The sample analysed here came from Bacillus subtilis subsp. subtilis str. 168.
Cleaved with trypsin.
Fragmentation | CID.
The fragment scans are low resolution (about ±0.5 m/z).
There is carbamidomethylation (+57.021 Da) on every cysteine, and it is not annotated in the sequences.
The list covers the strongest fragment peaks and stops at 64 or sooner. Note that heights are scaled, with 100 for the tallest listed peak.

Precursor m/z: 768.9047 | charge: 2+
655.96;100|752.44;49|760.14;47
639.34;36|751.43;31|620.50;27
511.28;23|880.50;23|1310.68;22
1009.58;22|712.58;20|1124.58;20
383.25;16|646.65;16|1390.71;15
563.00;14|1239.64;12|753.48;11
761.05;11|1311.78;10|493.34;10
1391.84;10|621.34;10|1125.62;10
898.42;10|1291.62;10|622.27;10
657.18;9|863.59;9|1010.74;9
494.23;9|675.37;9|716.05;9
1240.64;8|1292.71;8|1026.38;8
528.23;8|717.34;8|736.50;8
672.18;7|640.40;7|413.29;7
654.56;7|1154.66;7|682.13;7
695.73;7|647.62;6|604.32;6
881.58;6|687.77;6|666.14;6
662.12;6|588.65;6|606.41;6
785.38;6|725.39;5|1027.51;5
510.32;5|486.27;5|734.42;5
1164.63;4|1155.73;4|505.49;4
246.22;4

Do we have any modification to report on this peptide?
No reportable modification.

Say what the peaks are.
y2 = 246.22 | y3 = 383.25 | y4 = 511.28 | y5 = 639.34 | y6 = 752.44 | y7 = 880.50 | y8 = 1009.58 | y8(2+) = 505.49 | y9 = 1124.58 | y9(2+) = 563.00 | y10 = 1239.64 | y10(2+) = 620.50 | y11 = 1310.68 | y11(2+) = 655.96 | y12(2+) = 712.58 | b4 = 413.29 | b5 = 528.23 | b7 = 785.38 | b8 = 898.42 | b9 = 1026.38 | b10 = 1154.66 | b11 = 1291.62 | b12 = 1390.71 | y4-18 = 493.34 | y6-18 = 734.42 | b5-18 = 510.32 | precursor-18(2+) = 760.14 | y5 iso1 = 640.40 | y6 iso1 = 753.48 | y8 iso1 = 1010.74 | b9 iso1 = 1027.51 | y9 iso1 = 1125.62 | b10 iso1 = 1155.73 | y10 iso1 = 1240.64 | b11 iso1 = 1292.71 | y11 iso1 = 1311.78 | b12 iso1 = 1391.84

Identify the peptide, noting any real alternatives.
- LLADDEQLQQHVK [99%]

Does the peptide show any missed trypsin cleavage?
No site was missed.

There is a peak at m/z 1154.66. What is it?
The annotation at m/z 1154.66 is b10, which stands for the first 10 residues (LLADDEQLQQ), charge 1+.

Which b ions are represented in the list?
b4, b5, b7, b8, b9, b10, b11 and b12.